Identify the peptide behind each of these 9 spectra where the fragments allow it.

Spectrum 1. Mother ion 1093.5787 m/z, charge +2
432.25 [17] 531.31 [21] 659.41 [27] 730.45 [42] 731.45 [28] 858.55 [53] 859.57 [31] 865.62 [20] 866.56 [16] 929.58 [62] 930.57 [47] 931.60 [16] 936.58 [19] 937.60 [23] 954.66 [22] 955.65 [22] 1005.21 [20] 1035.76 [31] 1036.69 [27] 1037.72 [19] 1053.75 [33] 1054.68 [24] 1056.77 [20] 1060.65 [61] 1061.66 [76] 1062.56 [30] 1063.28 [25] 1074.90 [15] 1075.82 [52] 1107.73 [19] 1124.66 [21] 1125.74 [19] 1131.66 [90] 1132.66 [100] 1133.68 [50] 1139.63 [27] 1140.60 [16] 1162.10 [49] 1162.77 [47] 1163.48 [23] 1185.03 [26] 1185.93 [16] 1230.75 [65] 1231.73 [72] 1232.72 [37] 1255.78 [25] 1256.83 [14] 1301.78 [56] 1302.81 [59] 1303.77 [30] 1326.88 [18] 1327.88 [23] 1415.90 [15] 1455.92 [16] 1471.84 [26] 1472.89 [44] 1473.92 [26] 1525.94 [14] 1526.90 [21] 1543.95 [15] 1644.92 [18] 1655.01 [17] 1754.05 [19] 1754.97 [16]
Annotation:
432.25 y3
531.31 y4
659.41 y5
730.45 y6
858.55 y7
929.58 y8
1060.65 y9
1131.66 y10
1230.75 y11
1301.78 y12
1471.84 y14
954.66 b10
1053.75 b11
1124.66 b12
1255.78 b13
1326.88 b14
1525.94 b16
865.62 b9-H2O
936.58 b10-H2O
937.60 b10-NH3
1035.76 b11-H2O
1107.73 b12-NH3
859.57 y7 isotope
930.57 y8 isotope
1054.68 b11 isotope
1256.83 b13 isotope
Proposed peptide: QDILATAGLAVAMAQAQVQER selected as M+2 80% or QDILATAGLAVAMAQ(deam)AQVQER selected as M+1 20%
Either deamidation, or the instrument picked a heavier isotope.

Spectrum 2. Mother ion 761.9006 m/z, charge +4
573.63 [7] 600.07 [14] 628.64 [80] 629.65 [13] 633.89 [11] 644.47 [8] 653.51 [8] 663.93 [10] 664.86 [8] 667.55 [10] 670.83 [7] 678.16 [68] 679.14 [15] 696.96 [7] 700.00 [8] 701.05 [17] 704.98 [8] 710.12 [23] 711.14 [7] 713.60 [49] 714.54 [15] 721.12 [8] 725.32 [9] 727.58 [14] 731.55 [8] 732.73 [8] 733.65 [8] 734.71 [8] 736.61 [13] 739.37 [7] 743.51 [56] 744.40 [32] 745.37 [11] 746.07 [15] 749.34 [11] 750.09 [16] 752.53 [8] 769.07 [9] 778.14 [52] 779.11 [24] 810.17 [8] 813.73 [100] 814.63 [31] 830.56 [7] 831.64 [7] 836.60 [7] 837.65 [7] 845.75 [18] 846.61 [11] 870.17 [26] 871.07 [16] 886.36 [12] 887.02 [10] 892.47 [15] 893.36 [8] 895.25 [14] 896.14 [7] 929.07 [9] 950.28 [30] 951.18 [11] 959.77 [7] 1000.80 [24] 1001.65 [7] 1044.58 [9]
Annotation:
727.58 y6
628.64 y11++
678.16 y12++
713.60 y13++
778.14 y14++
813.73 y15++
870.17 y16++
950.28 y17++
1000.80 y18++
830.56 b7
1044.58 b9
653.51 b11++
710.12 b12++
810.17 b14++
845.75 b15++
895.25 b16++
Proposed peptide: LKQPSFETLTC(cam)LAEAVGPQFVMAQLHK selected as M+1 98%
PTMs: carbamidomethylation on C11
Elemental formula: C137H219N35O39S2
Cleavages seen: 10 of 26
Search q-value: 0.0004

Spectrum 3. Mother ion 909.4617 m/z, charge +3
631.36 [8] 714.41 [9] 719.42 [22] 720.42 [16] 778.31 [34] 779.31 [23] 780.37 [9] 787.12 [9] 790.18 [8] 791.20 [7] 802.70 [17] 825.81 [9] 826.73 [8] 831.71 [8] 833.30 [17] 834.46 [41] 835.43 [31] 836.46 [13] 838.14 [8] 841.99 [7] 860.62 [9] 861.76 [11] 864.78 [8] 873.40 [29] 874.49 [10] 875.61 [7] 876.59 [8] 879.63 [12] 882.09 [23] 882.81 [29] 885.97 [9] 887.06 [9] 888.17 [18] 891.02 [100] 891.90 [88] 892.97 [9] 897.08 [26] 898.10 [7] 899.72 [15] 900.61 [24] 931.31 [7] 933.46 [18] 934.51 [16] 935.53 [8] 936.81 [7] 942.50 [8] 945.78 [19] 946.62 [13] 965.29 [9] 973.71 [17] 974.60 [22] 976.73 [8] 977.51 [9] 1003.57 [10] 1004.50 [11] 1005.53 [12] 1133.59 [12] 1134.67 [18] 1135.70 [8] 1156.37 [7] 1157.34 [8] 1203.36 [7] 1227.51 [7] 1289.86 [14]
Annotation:
719.42 y6
834.46 y7
933.46 y8
1004.50 y9
1133.59 y10
973.71 y19++
1156.37 y22++
631.36 b6
778.31 b7
1003.57 b9
860.62 b17++
945.78 b19++
Proposed peptide: VVDVFAM(ox)PQSGTGVSVEAVDPVFQTK selected as M+3 90%
PTMs: oxidation on M7
Elemental formula: C121H191N29O40S
Cleavages seen: 9 of 25
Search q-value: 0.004

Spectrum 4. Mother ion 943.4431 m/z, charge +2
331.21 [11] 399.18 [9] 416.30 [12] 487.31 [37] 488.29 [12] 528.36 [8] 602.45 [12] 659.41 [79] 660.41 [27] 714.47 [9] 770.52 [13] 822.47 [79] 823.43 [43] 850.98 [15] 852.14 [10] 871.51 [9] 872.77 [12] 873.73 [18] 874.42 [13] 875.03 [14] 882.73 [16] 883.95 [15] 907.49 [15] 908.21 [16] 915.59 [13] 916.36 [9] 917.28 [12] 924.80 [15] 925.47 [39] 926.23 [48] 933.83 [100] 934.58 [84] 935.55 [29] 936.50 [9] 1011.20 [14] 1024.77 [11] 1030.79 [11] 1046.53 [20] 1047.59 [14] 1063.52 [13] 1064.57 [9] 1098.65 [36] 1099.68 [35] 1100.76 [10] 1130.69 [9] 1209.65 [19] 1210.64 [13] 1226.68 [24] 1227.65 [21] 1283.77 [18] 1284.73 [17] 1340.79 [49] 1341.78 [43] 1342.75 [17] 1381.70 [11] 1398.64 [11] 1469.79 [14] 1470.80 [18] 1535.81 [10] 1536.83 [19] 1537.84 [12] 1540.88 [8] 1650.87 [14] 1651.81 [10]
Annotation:
416.30 y4
487.31 y5
602.45 y6
659.41 y7
822.47 y8
935.55 y9
1098.65 y10
1226.68 y11
1283.77 y12
1340.79 y13
1469.79 y14
1540.88 y15
1470.80 b14
399.18 b4-H2O
528.36 b5-H2O
1046.53 b10-H2O
1381.70 b13-H2O
1209.65 b11-H2O or y11-NH3
934.58 prec-H2O++
488.29 y5 isotope
823.43 y8 isotope
936.50 y9 isotope
1047.59 b10-H2O isotope
1341.78 y13 isotope
Proposed peptide: Q(deam)SEAEGGQYLYGDAGALR 55% or QSEAEGGQYLYGDAGALR selected as M+1 35%
Either deamidation, or the instrument picked a heavier isotope.

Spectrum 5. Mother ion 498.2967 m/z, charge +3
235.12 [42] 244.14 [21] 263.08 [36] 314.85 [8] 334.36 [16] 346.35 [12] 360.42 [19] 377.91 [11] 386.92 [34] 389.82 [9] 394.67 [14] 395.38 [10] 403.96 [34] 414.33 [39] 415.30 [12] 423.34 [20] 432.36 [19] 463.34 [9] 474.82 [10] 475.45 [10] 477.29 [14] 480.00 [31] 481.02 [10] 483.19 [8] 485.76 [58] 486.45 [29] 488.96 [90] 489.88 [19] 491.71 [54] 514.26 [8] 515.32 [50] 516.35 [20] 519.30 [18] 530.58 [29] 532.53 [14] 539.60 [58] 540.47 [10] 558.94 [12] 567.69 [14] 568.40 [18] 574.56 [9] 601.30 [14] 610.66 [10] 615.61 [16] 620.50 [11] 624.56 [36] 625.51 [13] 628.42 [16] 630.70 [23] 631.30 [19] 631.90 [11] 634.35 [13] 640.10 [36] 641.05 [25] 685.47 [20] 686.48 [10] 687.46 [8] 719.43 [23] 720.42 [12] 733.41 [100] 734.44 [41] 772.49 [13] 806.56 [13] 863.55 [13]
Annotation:
244.14 y2
414.33 y4
515.32 y5
628.42 y6
314.85 y6++
685.47 y7
772.49 y8
386.92 y8++
486.45 y11++
640.10 y14++
463.34 b4
719.43 b8
360.42 b8++
806.56 b9
403.96 b9++
863.55 b10
432.36 b10++
488.96 b11++
539.60 b12++
624.56 b14++
480.00 b11-H2O++
491.71 prec-H2O+++
415.30 y4 isotope
516.35 y5 isotope
686.48 y7 isotope
720.42 b8 isotope
Proposed peptide: VILHGGAASGLTGLPK selected as M+2 99%
PTMs: none
Elemental formula: C67H115N19O19
Cleavages seen: 9 of 15
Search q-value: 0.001

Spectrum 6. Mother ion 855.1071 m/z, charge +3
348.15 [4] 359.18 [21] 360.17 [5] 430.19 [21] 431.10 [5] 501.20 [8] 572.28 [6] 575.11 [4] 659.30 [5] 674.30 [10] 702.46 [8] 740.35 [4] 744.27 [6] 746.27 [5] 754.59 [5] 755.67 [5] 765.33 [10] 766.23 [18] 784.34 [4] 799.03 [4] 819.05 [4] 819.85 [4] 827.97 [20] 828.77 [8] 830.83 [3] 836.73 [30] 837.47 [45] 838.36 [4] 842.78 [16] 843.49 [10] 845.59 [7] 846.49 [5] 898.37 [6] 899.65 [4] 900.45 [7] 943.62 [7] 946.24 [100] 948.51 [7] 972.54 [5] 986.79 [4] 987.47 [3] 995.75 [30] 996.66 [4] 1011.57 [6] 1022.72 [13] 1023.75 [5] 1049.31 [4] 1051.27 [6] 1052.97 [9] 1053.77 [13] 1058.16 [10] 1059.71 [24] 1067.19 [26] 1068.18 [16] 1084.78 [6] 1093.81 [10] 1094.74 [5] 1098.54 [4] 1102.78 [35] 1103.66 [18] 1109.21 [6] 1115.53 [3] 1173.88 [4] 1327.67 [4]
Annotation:
359.18 y3
430.19 y4
501.20 y5
572.28 y6
659.30 y7
746.27 y8
948.51 y10
898.37 b9
1011.57 b10
1098.54 b11
1327.67 b14
1067.19 b23++
1102.78 b24++
1022.72 b22-H2O++
1058.16 b23-H2O++
1093.81 b24-H2O++
360.17 y3 isotope
431.10 y4 isotope
Proposed peptide: LLNSQAAAELSSAASSLTTSSAAAPSR selected as M+1 99%
PTMs: none
Elemental formula: C105H180N32O42
Cleavages seen: 11 of 26
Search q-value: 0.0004

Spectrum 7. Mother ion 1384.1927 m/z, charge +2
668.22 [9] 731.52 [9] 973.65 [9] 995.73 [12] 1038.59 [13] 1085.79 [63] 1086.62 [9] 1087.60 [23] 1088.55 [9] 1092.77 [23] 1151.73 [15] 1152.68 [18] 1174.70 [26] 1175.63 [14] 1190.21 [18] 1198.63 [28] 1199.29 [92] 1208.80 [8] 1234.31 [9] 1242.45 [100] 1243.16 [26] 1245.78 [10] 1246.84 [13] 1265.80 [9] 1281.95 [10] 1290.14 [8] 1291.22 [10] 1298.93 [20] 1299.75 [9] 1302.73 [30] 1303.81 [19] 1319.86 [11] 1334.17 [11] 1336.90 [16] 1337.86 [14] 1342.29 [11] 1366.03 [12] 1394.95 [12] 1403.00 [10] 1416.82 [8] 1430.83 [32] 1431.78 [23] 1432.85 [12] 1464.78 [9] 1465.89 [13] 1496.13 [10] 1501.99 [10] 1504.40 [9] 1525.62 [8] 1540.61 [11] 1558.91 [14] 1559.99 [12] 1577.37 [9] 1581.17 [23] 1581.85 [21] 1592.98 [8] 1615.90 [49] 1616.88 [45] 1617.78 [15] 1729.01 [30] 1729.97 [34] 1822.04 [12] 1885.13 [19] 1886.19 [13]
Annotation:
731.52 y7
973.65 y11
1087.60 y13
1174.70 y14
1245.78 y15
1302.73 y16
1430.83 y18
1501.99 y19
1558.91 y20
1615.90 y21
1729.01 y22
1885.13 y24
1092.77 y29++
1198.63 y31++
1242.45 y32++
1298.93 y33++
1038.59 b13
1151.73 b14
1208.80 b15
1265.80 b16
1336.90 b17
1464.78 b19
1592.98 b21
1088.55 y13 isotope
1175.63 y14 isotope
1303.81 y16 isotope
1337.86 b17 isotope
1431.78 y18 isotope
1559.99 y20 isotope
1616.88 y21 isotope
1729.97 y22 isotope
1886.19 y24 isotope
Proposed peptide: AVLSPDGGGGAGVLGGAGAGASGGGGGAALTAAER selected as M+1 90%
PTMs: none
Elemental formula: C113H188N38O43
Cleavages seen: 16 of 34
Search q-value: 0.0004

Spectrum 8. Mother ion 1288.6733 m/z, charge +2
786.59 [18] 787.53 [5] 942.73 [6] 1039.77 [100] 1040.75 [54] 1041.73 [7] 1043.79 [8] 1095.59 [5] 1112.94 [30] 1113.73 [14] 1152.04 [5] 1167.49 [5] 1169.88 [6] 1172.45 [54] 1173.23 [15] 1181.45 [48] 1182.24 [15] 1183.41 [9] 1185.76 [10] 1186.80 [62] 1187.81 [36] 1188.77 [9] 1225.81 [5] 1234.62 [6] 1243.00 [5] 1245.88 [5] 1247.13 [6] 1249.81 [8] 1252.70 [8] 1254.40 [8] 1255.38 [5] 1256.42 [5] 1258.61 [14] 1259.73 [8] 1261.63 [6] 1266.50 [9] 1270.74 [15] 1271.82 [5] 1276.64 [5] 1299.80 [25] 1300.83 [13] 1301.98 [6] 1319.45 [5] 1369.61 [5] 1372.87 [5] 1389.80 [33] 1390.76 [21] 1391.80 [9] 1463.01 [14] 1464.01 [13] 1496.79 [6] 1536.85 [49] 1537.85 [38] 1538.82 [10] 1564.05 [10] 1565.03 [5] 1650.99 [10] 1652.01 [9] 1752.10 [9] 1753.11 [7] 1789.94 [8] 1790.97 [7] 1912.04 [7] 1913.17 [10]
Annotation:
786.59 y8
942.73 y10
1039.77 y11
1186.80 y12
1299.80 y13
1463.01 y14
1564.05 y15
1650.99 y16
1752.10 y17
1912.04 y18
1112.94 y21++
1181.45 y22++
1276.64 b11
1389.80 b12
1536.85 b13
1789.94 b16
1169.88 y12-NH3
1172.45 y22-H2O++
1095.59 b10-H2O
1258.61 b11-H2O
1372.87 b12-NH3
787.53 y8 isotope
1040.75 y11 isotope
1187.81 y12 isotope
1300.83 y13 isotope
1390.76 b12 isotope
1464.01 y14 isotope
1537.85 b13 isotope
1565.03 y15 isotope
1652.01 y16 isotope
1753.11 y17 isotope
1790.97 b16 isotope
1913.17 y18 isotope
Proposed peptide: TLHPSQC(cam)TSTYIFPGVGLGSLIAR selected as M+1 99%
PTMs: carbamidomethylation on C7
Elemental formula: C115H183N31O34S
Cleavages seen: 12 of 23
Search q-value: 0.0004

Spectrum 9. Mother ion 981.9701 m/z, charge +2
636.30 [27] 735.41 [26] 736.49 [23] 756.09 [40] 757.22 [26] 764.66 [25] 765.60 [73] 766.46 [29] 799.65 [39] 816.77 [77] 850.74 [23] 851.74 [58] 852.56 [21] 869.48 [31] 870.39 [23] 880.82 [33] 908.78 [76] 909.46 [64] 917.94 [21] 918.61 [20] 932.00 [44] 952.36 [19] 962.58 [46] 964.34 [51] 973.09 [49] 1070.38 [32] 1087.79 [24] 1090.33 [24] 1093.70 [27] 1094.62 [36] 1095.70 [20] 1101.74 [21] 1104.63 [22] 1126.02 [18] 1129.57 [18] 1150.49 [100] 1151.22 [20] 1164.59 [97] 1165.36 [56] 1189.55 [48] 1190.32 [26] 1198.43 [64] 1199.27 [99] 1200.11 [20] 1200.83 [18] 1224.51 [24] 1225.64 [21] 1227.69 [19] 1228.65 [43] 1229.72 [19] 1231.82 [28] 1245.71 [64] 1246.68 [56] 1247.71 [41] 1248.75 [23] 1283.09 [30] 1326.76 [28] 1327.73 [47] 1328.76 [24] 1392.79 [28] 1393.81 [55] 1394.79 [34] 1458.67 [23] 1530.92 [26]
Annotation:
636.30 y5
735.41 y6
1093.70 y10
1392.79 y13
765.60 y14++
880.82 y16++
756.09 b7
869.48 b8
1227.69 b12
1326.76 b13
952.36 b9-H2O
Proposed peptide: MATEHGEITSAVVMKDDK selected as M+1 99%
PTMs: none
Elemental formula: C81H136N22O30S2
Cleavages seen: 7 of 17
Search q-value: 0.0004

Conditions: This one is from Chlamydomonas reinhardtii. Native lysis (liquid N2 grinding, freeze-thaw, NP40 buffer, sonication) or CelLytic PN nuclear extraction; SEC (BioSep-SEC-s4000) or mixed-bed ion exchange (PolyWAX-PolyWAX-PolyCAT); trypsin digestion (SP3 or in solution); C18 desalting; 75 min topspeed CID LC-MS/MS on Orbitrap Fusion or Fusion Lumos. The protease used was trypsin. Fragments were measured at unit resolution, so match them within 0.5 m/z.